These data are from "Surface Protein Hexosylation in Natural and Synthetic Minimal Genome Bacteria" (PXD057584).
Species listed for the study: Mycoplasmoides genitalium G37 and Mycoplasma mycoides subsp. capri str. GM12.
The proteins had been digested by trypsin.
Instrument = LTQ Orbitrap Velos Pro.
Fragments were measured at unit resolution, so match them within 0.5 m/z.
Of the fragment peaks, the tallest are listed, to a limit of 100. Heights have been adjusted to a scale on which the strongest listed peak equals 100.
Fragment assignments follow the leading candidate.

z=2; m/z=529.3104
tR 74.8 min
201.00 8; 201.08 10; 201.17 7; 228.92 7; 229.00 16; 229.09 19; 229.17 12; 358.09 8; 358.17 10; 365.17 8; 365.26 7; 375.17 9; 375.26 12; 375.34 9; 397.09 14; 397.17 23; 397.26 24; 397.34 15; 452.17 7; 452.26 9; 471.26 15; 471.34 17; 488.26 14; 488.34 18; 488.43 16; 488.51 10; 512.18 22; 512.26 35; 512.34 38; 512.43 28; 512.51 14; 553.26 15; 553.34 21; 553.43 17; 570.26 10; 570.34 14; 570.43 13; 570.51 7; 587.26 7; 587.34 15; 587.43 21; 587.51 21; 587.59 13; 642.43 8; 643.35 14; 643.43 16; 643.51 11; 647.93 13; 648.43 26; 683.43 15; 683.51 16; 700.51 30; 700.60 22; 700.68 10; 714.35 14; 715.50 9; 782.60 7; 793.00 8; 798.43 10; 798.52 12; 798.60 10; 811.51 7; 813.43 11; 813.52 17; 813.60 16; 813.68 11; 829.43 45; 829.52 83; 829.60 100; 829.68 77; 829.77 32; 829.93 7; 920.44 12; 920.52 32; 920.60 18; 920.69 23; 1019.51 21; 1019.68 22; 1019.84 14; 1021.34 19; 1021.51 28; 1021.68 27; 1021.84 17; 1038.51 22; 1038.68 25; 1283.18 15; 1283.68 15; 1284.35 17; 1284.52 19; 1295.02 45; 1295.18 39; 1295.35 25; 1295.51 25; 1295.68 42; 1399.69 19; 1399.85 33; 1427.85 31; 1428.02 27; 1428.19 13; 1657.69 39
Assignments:
- 829.60: y7
- 700.51: y6
- 587.43: y5
- 229.09: b2
- 488.34: y4
- 471.34: b4
- 683.51: b6
- 570.34: b5
- 798.52: b7
- 375.26: y3
- 358.17: b3
- 201.08: a2
- 811.51: y7-H2O
Match: VEELVLDLK
Reliability: 0.90
Modifications: none
Monoisotopic mass: 1056.6067 Da
Bond coverage: 6 of 8
Protein: Phosphate import ATP-binding protein PstB (pstB, Q6MTC1)
Measured neutral mass: 1056.606 Da